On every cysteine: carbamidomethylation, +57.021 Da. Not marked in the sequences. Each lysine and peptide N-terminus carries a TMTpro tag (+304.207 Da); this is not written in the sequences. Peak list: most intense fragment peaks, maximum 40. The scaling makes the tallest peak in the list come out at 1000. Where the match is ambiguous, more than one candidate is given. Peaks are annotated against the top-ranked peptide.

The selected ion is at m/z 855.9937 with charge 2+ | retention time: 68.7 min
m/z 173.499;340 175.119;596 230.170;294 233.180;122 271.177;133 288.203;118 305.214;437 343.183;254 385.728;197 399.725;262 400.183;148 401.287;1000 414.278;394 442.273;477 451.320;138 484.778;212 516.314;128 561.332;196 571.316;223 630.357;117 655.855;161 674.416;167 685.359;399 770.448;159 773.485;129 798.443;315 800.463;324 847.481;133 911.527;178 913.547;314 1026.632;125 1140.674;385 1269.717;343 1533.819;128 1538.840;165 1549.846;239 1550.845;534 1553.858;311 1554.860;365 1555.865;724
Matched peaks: y1 = 175.119, y2 = 288.203, y3 = 401.287, y4 = 516.314, y5 = 630.357, y7 = 800.463, y8 = 913.547, y9 = 1026.632, y10 = 1140.674, y11 = 1269.717, b1 = 442.273, b2 = 571.316, b3 = 685.359, b4 = 798.443, b5 = 911.527, b6 2+ = 484.778, b9 2+ = 655.855, y2-NH3 = 271.177, a1 = 414.278, a4 = 770.448, p-NH3 2+ = 847.481, GIND internal = 400.183, whole tag = 305.214
Match: HENIIGINDIIR (near certain)
Mods: only the fixed ones | Formula: C69[13C]7H128N20[15N]2O22 | Precursor mass error: -1.2 ppm | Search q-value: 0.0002 | Species: Rattus norvegicus | Observed mass: 1709.973 Da

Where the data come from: The sample originates from Rattus norvegicus. Brain proteomes of two parental rat strains and 29 HXB/BXH recombinant inbred strains were profiled by TMT-based proteomics to map genetic regulation of protein expression. Runs are fractions of pooled TMT-labelled samples, so individual strains are mixed within each run. Enzyme: trypsin. Acquisition: HCD on Orbitrap Fusion.